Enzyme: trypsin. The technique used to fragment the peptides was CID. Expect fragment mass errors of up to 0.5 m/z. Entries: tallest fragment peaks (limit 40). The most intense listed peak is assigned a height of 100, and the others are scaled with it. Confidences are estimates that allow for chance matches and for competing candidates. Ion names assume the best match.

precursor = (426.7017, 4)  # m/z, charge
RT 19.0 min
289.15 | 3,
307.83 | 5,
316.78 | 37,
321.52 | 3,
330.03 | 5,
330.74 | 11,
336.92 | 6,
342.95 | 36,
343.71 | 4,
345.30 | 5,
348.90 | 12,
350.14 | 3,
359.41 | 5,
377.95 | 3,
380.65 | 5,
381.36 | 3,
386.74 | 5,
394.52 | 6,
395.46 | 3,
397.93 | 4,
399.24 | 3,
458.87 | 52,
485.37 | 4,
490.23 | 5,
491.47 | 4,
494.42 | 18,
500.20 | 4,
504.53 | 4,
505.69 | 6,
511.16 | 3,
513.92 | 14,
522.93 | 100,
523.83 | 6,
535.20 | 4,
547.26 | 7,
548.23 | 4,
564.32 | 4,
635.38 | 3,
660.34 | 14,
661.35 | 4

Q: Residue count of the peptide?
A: Length: 17 residues.

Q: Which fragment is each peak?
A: y2 (289.15), b6(2+) (330.74), y11(3+) (348.90), y9(2+) (458.87), b4 (490.23), y10(2+) (494.42), y11-H2O(2+) (513.92), y11(2+) (522.93), y5 (564.32), y6 (635.38), b6 (660.34), b6 M+1 (661.35)

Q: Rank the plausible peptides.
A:
1. MRSDGLGASGHASSTNR (99%)

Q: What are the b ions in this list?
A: b4 and b6.

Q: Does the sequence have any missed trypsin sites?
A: The missed-cleavage count is 1, with no cut after R2.

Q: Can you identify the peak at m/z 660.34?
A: The ion b6 gives the peak at m/z 660.34; it corresponds to the first 6 residues (MRSDGL), charge 1+.

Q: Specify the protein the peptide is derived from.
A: BTB/POZ domain-containing protein 8 (Btbd8, D3YUB6, Mus musculus), residues 578 to 594.